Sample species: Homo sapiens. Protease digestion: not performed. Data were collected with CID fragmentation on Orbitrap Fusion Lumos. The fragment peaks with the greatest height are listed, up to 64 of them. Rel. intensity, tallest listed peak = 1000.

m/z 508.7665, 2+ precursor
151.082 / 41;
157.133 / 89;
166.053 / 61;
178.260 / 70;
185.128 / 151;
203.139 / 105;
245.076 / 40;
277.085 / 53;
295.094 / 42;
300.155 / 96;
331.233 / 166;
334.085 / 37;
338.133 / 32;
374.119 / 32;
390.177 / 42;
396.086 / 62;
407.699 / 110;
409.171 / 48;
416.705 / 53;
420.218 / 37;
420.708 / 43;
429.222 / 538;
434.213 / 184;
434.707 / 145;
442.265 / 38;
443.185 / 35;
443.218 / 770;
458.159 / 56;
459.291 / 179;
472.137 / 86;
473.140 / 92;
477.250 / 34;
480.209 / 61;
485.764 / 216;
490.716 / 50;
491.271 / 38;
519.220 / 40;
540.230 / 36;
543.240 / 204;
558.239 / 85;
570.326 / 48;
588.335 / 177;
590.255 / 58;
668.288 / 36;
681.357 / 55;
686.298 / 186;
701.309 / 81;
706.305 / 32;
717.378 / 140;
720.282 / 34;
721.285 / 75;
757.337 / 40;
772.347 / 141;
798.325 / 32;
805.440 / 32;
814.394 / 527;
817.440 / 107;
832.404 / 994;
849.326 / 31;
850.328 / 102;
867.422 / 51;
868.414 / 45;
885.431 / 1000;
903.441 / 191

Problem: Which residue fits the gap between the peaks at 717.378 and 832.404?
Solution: A residue mass of 115.027, that of aspartate (D), matches the observed gap of 115.026.

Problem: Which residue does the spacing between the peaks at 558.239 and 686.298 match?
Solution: gap=128.059; residue=glutamine (Q); residue mass=128.059

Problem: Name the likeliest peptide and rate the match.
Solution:
1) IADEEQKAL (prob. 0.99)

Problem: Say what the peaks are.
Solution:
203.139: y2 +AL
331.233: y3 +K
459.291: y4 +Q
588.335: y5 +E
717.378: y6 +E
832.404: y7 +D
416.705: y7^2
903.441: y8 +A
185.128: b2 +IA
300.155: b3 +D
558.239: b5 +EE
686.298: b6 +Q
814.394: b7 +K
407.699: b7^2
885.431: b8 +A
443.218: b8^2
442.265: y4-NH3
570.326: y5-H2O
540.230: b5-H2O
668.288: b6-H2O
867.422: b8-H2O
434.213: b8-H2O^2
434.707: b8-NH3^2
157.133: a2
245.076: DE internal
374.119: DEE internal

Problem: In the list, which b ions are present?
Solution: b2, b3, b5, b6, b7 and b8.

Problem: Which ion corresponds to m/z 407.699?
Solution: m/z 407.699 = b7^2; the first 7 residues (IADEEQK), charge 2+.